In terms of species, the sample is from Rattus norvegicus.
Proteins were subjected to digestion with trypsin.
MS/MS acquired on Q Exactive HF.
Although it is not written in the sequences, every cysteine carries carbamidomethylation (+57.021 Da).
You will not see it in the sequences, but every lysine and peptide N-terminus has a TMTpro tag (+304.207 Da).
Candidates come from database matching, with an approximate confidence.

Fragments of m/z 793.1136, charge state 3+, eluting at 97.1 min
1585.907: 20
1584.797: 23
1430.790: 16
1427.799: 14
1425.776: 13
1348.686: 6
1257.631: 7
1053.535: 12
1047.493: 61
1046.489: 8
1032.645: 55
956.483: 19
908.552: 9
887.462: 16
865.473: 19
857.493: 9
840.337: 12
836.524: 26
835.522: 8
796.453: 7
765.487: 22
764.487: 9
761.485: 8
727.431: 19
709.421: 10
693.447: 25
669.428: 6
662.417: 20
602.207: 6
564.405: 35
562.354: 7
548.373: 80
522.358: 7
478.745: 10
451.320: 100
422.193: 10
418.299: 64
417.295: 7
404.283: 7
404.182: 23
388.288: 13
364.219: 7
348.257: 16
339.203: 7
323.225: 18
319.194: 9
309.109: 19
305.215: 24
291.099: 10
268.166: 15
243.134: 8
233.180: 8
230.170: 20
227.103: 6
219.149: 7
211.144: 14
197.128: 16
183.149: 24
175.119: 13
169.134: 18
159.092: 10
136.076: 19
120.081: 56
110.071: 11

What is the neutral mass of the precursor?
Result 2376.319 Da; calc: (m/z − 1.00728) × 3.

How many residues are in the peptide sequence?
Length: 15 residues.

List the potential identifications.
LPPDCCPLLVFVNPK 99%

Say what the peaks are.
- 120.08: immonium F
- 305.22: whole tag
- 418.30: b1
- 451.32: y1
- 548.37: y2
- 662.42: y3
- 709.42: b4-H2O
- 727.43: b4
- 761.49: y4
- 887.46: b5
- 908.55: y5
- 1047.49: b6
- 1257.63: b8